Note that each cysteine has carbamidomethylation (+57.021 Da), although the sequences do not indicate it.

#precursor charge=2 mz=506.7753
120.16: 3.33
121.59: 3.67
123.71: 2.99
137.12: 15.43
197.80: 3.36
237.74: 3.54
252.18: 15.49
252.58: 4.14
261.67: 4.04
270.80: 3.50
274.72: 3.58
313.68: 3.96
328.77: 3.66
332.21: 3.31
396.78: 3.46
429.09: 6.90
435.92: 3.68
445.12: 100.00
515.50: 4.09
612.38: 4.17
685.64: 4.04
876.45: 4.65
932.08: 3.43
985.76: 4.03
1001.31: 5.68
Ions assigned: y2 +PK[Label:13C(6)15N(2)] (252.18); y7 (876.45); y1-H2O (137.12)
Possible peptides: {"K[Label:13C(6)15N(2)]YENAFPK[Label:13C(6)15N(2)]": "very low"}
Neutral mass: 1011.536 Da

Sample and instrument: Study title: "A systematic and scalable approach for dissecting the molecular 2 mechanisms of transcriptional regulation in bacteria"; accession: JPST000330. Material from Escherichia coli was analysed. Digested with trypsin. Instrument = LTQ Orbitrap Elite; fragmentation = HCD.